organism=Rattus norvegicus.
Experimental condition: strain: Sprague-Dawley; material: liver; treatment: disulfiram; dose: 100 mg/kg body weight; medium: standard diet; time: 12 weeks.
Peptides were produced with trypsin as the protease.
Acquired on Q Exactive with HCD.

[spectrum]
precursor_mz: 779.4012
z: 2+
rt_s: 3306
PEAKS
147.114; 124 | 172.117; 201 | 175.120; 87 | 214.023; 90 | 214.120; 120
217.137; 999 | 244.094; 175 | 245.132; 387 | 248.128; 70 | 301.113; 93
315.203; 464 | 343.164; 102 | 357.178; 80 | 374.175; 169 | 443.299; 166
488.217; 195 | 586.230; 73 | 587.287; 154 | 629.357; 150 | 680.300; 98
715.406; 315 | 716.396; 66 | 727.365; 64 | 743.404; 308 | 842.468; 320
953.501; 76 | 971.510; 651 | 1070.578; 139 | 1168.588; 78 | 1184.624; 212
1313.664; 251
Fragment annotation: 147.114 = y_1, 315.203 = y_3, 443.299 = y_4, 629.357 = y_6, 743.404 = y_7, 842.468 = y_8, 971.510 = y_9, 1070.578 = y_10, 1184.624 = y_11, 1313.664 = y_12, 245.132 = b_2, 374.175 = b_3, 488.217 = b_4, 587.287 = b_5, 953.501 = y_9-18, 217.137 = a_2, 214.120 = int NV, 244.094 = int EN, 301.113 = int NGE, 343.164 = int ENV, 357.178 = int LEN
Top candidate: MLENVEVNGEKPAK
Assignment confidence: confident, 99%
Modified residues: none | Molecular formula: C66H112N18O23S | Error: +0.6 ppm | Bonds covered: 10 of 13 | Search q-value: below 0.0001 | Observed mass: 1556.788 Da | Stretches of unproven order: M1-L2, G9-E10, P12-A13